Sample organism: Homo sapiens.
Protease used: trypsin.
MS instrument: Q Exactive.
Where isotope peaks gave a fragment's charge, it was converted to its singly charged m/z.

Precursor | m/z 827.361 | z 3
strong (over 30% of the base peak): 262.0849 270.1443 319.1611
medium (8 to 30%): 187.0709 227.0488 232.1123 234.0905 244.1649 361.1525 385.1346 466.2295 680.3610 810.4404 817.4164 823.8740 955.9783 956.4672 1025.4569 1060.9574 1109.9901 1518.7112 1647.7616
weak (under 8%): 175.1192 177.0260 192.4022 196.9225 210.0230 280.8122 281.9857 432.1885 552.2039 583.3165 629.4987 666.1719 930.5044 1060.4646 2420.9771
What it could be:
1. TC[Carbamidomethyl]VADESAEN[Ammonia-loss]C[Carbamidomethyl]DKSLHTLFGDK | very weak
Fragment matches: 187.0709 (internal AD), 234.0905 (a2), 262.0849 (b2), 319.1611 (y3), 361.1525 (b3), 385.1346 (internal SAEN[Ammonia-loss]), 432.1885 (b4), 466.2295 (y4), 680.3610 (y6), 817.4164 (y7), 823.8740 (y14^2), 930.5044 (y8), 1060.4646 (y19^2), 1060.9574 (y19^2 isotope)